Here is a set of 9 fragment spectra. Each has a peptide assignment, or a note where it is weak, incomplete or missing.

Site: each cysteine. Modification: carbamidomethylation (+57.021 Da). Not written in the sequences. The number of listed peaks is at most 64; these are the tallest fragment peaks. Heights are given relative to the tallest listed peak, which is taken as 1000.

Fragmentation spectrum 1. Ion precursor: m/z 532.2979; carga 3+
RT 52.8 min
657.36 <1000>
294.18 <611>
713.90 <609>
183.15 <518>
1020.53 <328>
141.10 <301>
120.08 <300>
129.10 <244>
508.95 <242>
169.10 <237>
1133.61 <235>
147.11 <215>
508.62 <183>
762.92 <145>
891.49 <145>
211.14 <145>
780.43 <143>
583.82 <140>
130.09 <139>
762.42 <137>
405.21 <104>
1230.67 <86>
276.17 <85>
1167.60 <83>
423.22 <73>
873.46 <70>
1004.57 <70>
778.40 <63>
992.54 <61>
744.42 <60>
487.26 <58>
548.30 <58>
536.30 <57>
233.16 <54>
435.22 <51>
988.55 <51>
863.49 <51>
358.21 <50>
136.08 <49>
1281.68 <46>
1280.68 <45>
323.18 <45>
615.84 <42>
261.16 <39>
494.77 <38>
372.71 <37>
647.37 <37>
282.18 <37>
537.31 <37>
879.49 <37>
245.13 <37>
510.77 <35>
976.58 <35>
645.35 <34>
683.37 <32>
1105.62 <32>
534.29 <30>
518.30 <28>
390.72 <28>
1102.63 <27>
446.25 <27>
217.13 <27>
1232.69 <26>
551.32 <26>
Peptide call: APIFMRVPFLEFK
Probability correct: 0.99
Bonds covered: 12 of 12
Observed mass: 1593.872 Da
Peaks accounted for:
120.08,immonium F
129.10,y1-H2O
130.09,y1-NH3
141.10,a2
147.11,y1
169.10,b2
183.15,internal PI-CO
211.14,internal PI
217.13,internal PF-CO
233.16,internal IF-CO
245.13,internal PF
261.16,internal IF
276.17,y2-H2O
282.18,b3
294.18,y2
358.21,internal PIF
390.72,y6++
405.21,y3-H2O
423.22,y3
435.22,internal FMR
487.26,internal PFLE
508.62,y12+++
508.95,y12+++ iso1
518.30,y8++
534.29,internal FMRV
536.30,y4
583.82,y9++
645.35,internal PIFMR
657.36,y10++
683.37,y5
713.90,y11++
744.42,internal PIFMRV
762.42,y12++
762.92,y12++ iso1
780.43,y6
879.49,y7

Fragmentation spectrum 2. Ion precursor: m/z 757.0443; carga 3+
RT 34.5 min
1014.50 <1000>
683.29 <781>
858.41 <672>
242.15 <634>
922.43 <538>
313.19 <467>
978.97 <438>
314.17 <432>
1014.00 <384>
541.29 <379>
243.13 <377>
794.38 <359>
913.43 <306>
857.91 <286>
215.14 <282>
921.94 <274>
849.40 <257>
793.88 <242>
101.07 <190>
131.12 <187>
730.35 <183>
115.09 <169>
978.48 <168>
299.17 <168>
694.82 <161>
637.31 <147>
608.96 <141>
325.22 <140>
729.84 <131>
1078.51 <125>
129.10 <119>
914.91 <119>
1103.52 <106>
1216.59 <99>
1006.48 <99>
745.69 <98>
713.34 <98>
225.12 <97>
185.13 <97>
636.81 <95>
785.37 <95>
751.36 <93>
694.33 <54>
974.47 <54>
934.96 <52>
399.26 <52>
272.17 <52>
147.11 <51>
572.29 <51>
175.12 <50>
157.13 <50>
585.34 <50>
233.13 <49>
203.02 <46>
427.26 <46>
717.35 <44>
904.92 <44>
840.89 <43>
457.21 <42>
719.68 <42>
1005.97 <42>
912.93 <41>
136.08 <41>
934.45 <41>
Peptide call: IQ(deam)ALQQQADEAEDRAQGLQR
Probability correct: 0.25
Runners-up: IQALQ(deam)QQADEAEDRAQGLQR - 0.20; IQALQQ(deam)QADEAEDRAQGLQR - 0.15; IQALQQQADEAEDRAQGLQ(deam)R - 0.15
Observed mass: 2268.111 Da
Peaks accounted for, assuming the first:
101.07,immonium Q
175.12,y1
215.14,a2
225.12,b2-H2O
243.13,b2
299.17,internal QGL
313.19,internal ALQ
314.17,b3
399.26,a4
427.26,b4
572.29,y10++
636.81,y11++
637.31,y11++ iso1
694.33,y12++
729.84,y13++
730.35,y13++ iso1
751.36,precursor-NH3+++
785.37,y14-NH3++
793.88,y14++
794.38,y14++ iso1
849.40,y15-NH3++
857.91,y15++
912.93,y16-H2O++
913.43,y16-NH3++
921.94,y16++
922.43,y16++ iso1
978.48,y17++
1014.00,y18++
1078.51,y19++

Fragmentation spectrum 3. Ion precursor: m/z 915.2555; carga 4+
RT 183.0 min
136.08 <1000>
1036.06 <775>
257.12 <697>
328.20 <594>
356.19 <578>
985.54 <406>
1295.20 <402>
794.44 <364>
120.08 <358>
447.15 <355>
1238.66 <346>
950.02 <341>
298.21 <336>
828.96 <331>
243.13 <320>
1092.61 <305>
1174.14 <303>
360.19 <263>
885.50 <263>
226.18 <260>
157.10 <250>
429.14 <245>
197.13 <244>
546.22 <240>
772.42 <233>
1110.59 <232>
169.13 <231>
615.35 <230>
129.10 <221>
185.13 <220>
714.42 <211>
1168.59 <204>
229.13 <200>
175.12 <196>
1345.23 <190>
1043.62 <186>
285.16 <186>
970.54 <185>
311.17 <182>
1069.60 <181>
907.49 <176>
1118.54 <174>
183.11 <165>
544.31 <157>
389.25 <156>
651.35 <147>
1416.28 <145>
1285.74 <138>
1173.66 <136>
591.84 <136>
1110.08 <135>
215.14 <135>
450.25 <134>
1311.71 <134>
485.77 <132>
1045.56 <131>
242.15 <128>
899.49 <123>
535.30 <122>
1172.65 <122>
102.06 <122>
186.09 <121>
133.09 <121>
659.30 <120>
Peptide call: VGAGAPVYLAAVLEYLTAEILELAGNAARDNKKTR
Probability correct: 0.99
Bonds covered: 17 of 34
Observed mass: 3656.993 Da
Peaks accounted for:
102.06,immonium E
129.10,a2
136.08,immonium Y
157.10,b2
169.13,internal PV-CO
175.12,y1
185.13,internal LA
186.09,internal NA
197.13,internal PV
215.14,internal LT
242.15,internal AAV
243.13,internal LE
257.12,internal NAA
285.16,b4
328.20,a5
356.19,b5
360.19,internal PVY
544.31,internal PVYLA
615.35,internal PVYLAA
651.35,y12++
772.42,y14++
828.96,y15++
885.50,y16++
899.49,b10
950.02,y17++
970.54,b11
985.54,y18++
1036.06,y19++
1069.60,b12
1092.61,y20++
1174.14,y21++
1238.66,y22++
1295.20,y23++

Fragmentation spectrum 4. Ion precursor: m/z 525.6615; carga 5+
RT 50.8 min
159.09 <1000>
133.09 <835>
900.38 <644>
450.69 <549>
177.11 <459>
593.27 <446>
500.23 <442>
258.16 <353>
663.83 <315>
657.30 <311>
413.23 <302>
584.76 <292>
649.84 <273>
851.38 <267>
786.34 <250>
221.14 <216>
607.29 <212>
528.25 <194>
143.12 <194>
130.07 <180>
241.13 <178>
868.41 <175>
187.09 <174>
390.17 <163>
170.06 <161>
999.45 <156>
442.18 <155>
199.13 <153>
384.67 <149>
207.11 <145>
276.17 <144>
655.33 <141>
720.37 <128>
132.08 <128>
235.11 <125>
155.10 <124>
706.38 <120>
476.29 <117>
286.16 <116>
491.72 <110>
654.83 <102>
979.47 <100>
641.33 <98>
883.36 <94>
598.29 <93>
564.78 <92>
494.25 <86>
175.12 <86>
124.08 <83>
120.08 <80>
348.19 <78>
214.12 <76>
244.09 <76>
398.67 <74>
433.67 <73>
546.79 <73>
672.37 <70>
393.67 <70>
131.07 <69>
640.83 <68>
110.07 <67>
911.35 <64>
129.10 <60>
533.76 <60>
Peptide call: GIWHNNEKSFLIWVNEEDHTR
Probability correct: 0.99
Bonds covered: 15 of 20
Observed mass: 2623.271 Da
Peaks accounted for:
110.07,immonium H
120.08,immonium F
143.12,a2
159.09,immonium W
175.12,y1
207.11,y3++
214.12,internal VN
235.11,internal SF
244.09,internal NE
258.16,internal WV-CO
276.17,y2
286.16,internal WV
348.19,internal SFL
384.67,y6-H2O++
393.67,y6++
413.23,y3
442.18,y7-NH3++
450.69,y7++
476.29,internal KSFL
491.72,y8-NH3++
494.25,b4
500.23,y8++
528.25,y4
533.76,b9++
584.76,y9-NH3++
593.27,y9++
598.29,b10-H2O++
607.29,b10++
654.83,b11-H2O++
655.33,b11-NH3++
657.30,y5
663.83,b11++
720.37,b12++
786.34,y6
851.38,b7
883.36,y7-NH3
900.38,y7
979.47,b8
999.45,y8

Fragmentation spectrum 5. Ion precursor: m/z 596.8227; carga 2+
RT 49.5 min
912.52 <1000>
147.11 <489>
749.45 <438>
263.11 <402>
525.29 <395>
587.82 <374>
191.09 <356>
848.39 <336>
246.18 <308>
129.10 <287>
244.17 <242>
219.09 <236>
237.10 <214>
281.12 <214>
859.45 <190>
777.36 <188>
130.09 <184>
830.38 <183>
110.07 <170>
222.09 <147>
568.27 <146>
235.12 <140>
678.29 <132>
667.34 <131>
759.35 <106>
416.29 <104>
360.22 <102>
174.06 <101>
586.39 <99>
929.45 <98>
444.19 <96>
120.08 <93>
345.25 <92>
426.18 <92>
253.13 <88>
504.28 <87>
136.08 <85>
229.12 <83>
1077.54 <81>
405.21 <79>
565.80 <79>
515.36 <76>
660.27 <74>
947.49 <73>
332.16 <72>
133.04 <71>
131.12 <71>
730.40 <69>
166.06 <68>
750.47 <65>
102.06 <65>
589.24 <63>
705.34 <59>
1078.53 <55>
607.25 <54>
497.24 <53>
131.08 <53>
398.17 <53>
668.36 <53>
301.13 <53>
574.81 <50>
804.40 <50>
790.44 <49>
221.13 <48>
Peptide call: (ac)-THYYAVAVVK
Probability correct: 0.99
Bonds covered: 9 of 9
Observed mass: 1191.631 Da
Peaks accounted for:
110.07,immonium H
129.10,y1-H2O
130.09,y1-NH3
136.08,immonium Y
147.11,y1
246.18,y2
253.13,a2
263.11,b2-H2O
281.12,b2
301.13,internal HY
345.25,y3
398.17,internal YYA
405.21,internal YAVA
416.29,y4
426.18,b3-H2O
444.19,b3
497.24,internal YYAV
515.36,y5
525.29,y9++
586.39,y6
587.82,precursor-H2O++
589.24,b4-H2O
607.25,b4
660.27,b5-H2O
678.29,b5
749.45,y7
759.35,b6-H2O
777.36,b6
830.38,b7-H2O
848.39,b7
912.52,y8
929.45,b8-H2O

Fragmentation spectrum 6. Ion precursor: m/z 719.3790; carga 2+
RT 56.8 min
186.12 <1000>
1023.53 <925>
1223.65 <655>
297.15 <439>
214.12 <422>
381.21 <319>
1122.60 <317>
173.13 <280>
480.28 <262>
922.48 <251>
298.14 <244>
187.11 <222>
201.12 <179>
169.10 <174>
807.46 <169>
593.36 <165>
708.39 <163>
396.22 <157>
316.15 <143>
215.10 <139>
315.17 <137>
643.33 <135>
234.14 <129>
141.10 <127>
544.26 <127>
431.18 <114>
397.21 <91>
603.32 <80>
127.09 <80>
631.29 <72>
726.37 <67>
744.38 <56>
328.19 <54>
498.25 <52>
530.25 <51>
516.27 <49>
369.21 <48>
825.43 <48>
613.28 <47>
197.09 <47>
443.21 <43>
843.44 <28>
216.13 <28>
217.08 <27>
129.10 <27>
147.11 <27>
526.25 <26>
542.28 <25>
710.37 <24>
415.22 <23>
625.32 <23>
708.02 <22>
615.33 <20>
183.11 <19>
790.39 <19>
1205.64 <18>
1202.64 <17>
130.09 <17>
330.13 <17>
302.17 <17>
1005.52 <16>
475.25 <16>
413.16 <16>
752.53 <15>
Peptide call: N(deam)VTVTDVDIVFSK
Probability correct: 0.60
Runners-up: NVTVTDVDIVFSK as its M+1 isotope - 0.30
Observed mass: 1436.743 Da
Peaks accounted for, assuming the first:
129.10,y1-H2O
130.09,y1-NH3
147.11,y1
173.13,internal VT-CO
183.11,internal VT-H2O
187.11,a2
197.09,b2-H2O
201.12,internal VT
215.10,b2
216.13,y2-H2O
217.08,internal TD
234.14,y2
298.14,b3-H2O
302.17,internal TVT
316.15,b3
328.19,internal VDI
330.13,internal DVD
381.21,y3
397.21,b4-H2O
415.22,b4
431.18,internal TDVD
443.21,internal DVDI
475.25,internal DIVF
480.28,y4
498.25,b5-H2O
516.27,b5
593.36,y5
603.32,y11-H2O++
613.28,b6-H2O
631.29,b6
708.39,y6
710.37,precursor-H2O++
807.46,y7
922.48,y8
1005.52,y9-H2O
1023.53,y9
1122.60,y10
1205.64,y11-H2O
1223.65,y11

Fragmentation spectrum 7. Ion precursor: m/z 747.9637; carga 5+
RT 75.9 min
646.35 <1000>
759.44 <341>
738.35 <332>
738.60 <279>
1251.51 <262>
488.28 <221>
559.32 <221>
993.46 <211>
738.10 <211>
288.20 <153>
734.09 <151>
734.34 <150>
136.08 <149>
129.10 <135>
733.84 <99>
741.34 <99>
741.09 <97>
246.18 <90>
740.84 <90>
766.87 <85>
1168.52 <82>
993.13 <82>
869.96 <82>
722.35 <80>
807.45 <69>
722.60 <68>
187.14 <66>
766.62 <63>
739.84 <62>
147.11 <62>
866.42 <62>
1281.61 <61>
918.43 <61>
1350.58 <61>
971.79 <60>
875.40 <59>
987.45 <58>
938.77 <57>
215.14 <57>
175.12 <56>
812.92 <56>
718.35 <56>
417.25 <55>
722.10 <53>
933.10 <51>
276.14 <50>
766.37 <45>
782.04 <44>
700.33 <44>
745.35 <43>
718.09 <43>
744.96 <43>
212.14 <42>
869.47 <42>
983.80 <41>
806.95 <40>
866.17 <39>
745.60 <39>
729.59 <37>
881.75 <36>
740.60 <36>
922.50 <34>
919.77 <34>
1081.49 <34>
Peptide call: KM(ox)KDTDSEEEIREAFRVFDKDGNGYISAAELR
Probability correct: 0.90
Bonds covered: 13 of 31
Observed mass: 3734.782 Da
Peaks accounted for:
136.08,immonium Y
175.12,y1
212.14,b2-CH4SO
276.14,b2
288.20,y2
417.25,y3
488.28,y4
559.32,y5
646.35,y6
722.35,y31^5
739.84,b12++
759.44,y7
881.75,b22+++
919.77,b23+++
922.50,y8
938.77,b24+++
993.13,b25+++
993.46,b25+++ iso1

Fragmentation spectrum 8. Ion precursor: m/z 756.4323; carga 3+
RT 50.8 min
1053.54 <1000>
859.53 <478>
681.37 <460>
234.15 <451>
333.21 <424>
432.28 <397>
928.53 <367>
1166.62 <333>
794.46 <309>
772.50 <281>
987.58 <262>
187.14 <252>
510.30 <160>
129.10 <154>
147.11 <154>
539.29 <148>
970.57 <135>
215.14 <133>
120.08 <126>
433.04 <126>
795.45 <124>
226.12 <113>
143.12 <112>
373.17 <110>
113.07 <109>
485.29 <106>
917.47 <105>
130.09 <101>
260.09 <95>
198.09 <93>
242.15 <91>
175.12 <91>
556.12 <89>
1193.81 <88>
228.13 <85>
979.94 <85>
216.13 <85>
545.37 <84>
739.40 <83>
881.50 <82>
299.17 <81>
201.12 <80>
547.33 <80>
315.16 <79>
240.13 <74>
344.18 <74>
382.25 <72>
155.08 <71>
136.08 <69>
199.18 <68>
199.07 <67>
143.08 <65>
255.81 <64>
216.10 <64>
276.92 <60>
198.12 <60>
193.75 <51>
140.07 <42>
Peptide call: (ac)-AVGIQGNLSGDLLQSGGLLVVSK
Probability correct: 0.90
Bonds covered: 9 of 22
Observed mass: 2266.275 Da
Peaks accounted for:
129.10,y1-H2O
130.09,y1-NH3
147.11,y1
216.13,y2-H2O
228.13,internal GGL
234.15,y2
242.15,a3
260.09,internal SGD
299.17,internal GIQ
315.16,internal NLS
333.21,y3
432.28,y4
485.29,y10-H2O++
545.37,y5
772.50,y8
795.45,b8
859.53,y9
970.57,y10-NH3
987.58,y10

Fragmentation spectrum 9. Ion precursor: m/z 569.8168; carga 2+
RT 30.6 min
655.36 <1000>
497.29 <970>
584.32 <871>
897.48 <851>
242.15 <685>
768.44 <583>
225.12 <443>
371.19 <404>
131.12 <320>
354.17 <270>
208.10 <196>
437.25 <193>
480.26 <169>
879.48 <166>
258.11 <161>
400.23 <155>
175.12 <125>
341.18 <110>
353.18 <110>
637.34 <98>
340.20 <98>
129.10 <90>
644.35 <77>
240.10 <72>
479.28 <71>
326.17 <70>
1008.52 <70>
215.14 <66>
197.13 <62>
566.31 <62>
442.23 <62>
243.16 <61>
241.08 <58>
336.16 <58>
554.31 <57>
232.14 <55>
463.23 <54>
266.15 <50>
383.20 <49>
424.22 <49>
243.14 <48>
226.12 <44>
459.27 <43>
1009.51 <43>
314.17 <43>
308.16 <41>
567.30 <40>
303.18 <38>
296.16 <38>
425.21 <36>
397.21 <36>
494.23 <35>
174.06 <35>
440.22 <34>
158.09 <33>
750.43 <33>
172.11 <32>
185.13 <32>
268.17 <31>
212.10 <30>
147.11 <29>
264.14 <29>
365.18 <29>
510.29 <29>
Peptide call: LQELASPPAGR
Probability correct: 0.99
Bonds covered: 9 of 10
Observed mass: 1137.619 Da
Peaks accounted for:
158.09,y1-NH3
175.12,y1
185.13,internal LA
215.14,internal EL-CO
225.12,b2-NH3
232.14,y2
240.10,internal QE-H2O
242.15,b2
243.14,internal EL
258.11,internal QE
266.15,internal PPA
296.16,internal ELA-H2O
303.18,y3
314.17,internal ELA
353.18,b3-H2O
354.17,b3-NH3
371.19,b3
383.20,y4-NH3
400.23,y4
442.23,internal QELA
480.26,y5-NH3
497.29,y5
566.31,y6-H2O
567.30,y6-NH3
584.32,y6
637.34,y7-H2O
655.36,y7
750.43,y8-H2O
768.44,y8
879.48,y9-H2O
897.48,y9
1008.52,y10-NH3

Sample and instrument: The origin of the sample is Homo sapiens. The peptides result from digestion with trypsin. Fragmentation method: HCD.